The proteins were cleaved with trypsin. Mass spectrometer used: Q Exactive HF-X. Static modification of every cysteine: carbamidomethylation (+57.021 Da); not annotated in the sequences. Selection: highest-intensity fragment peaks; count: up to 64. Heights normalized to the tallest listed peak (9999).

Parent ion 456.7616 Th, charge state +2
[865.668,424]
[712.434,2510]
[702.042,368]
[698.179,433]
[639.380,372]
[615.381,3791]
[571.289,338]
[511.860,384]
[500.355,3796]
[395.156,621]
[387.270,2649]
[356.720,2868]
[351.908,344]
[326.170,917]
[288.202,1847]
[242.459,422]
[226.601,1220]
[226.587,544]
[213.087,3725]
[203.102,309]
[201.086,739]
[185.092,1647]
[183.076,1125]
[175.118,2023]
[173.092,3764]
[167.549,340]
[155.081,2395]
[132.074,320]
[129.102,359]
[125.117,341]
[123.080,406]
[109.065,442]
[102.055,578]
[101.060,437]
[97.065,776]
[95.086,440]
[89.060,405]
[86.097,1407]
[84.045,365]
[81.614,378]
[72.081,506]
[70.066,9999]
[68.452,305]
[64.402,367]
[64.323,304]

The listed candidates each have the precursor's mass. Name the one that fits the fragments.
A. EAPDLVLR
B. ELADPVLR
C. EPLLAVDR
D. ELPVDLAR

A, EAPDLVLR. For the b and y ions, the match counts are 8 for A, 3 for B, 1 for C and 1 for D.

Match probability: 0.99
Explained peaks:
175.12,y1 +R
288.20,y2 +L
387.27,y3 +V
500.36,y4 +L
615.38,y5 +D
712.43,y6 +P
356.72,y6 2+
201.09,b2 +EA
183.08,b2-H2O
395.16,b4-H2O
102.06,a1
173.09,a2
185.09,int(PD-CO)
213.09,int(PD)
326.17,int(PDL)
70.07,imm. P
72.08,imm. V
84.05,imm. E-H2O
86.10,imm. L/I